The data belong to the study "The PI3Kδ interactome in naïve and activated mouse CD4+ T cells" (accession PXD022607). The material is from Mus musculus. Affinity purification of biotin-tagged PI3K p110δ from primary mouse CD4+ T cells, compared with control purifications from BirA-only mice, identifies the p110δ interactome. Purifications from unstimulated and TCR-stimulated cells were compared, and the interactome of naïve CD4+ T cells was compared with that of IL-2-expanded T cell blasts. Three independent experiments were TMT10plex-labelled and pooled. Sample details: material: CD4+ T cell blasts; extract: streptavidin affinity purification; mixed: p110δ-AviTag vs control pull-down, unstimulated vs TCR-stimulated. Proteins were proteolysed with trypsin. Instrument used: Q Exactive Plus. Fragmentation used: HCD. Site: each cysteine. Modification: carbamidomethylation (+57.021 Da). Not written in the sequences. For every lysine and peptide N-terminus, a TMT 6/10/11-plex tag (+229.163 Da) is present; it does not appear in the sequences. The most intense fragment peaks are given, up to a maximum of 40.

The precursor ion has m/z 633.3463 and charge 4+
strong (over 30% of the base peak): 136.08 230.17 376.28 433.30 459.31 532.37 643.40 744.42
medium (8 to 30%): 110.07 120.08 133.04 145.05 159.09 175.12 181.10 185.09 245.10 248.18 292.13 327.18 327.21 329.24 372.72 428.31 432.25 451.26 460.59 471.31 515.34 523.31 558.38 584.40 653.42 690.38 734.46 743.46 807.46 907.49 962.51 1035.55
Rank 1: VVSQYSSLLSPM[+15.9949]SVNAVM[+15.9949]K - 0.90
PTMs: oxidation on M12 and oxidation on M18; Elemental formula: C105[13C]8H190N24[15N]2O34S2; Mass error: -1.1 ppm; Share of listed intensity explained: 42%; Backbone bonds with an ion: 7 of 18; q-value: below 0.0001; Taxon: Mus musculus; Measured neutral mass: 2529.356 Da
Fragment annotation: y1+ 376.28, y2+ 523.31, y5+ 807.46, b1+ 329.24, b2+ 428.31, b3+ 515.34, b4+ 643.40, y2-CH4SO+ 459.31, y3-CH4SO+ 558.38, y5-CH4SO+ 743.46, b7-H2O+ 962.51, imm. Y 136.08, intact tag 230.17